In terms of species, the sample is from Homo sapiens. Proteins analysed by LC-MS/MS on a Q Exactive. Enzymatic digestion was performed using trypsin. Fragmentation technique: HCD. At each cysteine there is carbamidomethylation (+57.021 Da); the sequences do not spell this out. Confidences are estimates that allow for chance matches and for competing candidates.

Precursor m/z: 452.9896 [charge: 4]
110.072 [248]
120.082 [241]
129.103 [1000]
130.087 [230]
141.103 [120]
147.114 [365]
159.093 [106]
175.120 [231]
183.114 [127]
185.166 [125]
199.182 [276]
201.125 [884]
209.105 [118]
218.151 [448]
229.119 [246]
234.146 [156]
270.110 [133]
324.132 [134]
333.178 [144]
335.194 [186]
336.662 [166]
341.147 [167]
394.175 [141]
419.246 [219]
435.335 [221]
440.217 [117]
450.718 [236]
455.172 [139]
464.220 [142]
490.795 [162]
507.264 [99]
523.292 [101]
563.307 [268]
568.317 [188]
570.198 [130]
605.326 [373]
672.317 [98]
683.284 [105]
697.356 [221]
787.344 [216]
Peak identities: 110.072 Imm-H, 129.103 y1-18, 130.087 y1-17, 147.114 y1, 201.125 a2, 209.105 internal-AH, 218.151 y2, 229.119 b2, 324.132 internal-DAH, 333.178 y3, 336.662 y6^2, 341.147 internal-PEN, 394.175 y7^2, 440.217 internal-PENV, 450.718 y8^2, 455.172 internal-DAHM, 464.220 y4, 507.264 y9^2, 672.317 y6, 697.356 b6, 787.344 y7
Best hit: DLKPENVLLDAHMN[+0.9840]AK (very high, 99%)
Modifications: deamidation on N14
Monoisotopic mass: 1807.9138 Da
Bond coverage: 10 of 15
Measured neutral mass: 1807.929 Da
Order not shown by the fragments: D1-L2, K3-N6, A11-H12